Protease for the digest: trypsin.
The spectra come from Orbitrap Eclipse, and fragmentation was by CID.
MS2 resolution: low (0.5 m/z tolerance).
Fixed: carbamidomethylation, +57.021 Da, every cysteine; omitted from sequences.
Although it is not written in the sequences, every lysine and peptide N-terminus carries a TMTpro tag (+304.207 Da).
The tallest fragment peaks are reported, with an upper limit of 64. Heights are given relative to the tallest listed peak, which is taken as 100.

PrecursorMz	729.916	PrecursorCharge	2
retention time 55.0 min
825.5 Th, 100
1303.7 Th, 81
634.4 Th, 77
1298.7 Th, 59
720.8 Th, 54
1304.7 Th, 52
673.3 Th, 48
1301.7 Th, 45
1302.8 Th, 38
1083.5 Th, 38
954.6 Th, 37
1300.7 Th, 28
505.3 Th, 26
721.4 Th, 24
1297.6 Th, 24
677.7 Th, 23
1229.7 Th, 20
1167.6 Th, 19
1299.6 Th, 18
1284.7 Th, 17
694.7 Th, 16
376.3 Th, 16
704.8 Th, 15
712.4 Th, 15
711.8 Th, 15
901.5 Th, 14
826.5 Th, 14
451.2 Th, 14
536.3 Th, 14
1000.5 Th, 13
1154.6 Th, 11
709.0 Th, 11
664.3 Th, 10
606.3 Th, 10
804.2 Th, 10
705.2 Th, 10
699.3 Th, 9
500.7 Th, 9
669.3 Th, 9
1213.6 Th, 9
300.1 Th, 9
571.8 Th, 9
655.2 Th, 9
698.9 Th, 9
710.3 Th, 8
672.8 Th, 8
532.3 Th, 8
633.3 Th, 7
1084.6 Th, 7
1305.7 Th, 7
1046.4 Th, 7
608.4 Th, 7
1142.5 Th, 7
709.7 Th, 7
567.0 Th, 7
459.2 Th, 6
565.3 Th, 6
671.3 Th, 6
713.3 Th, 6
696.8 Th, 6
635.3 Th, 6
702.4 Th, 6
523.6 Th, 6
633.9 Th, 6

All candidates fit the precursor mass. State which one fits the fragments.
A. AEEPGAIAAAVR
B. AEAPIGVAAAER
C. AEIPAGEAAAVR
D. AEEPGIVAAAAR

The answer is AEEPGIVAAAAR, option D.

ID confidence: high
Fragment ions: y3-NH3 at 300.1, b1 at 376.3, y5 at 459.2, b2 at 505.3, a3 at 606.3, b3 at 634.4, b3 isotope at 635.3, p-H2O++ at 720.8, y9 at 825.5, y9 isotope at 826.5, b6 at 901.5, y10 at 954.6, b7 at 1000.5, y11 at 1083.5, y11 isotope at 1084.6, b9 at 1142.5, b10 at 1213.6, b11 at 1284.7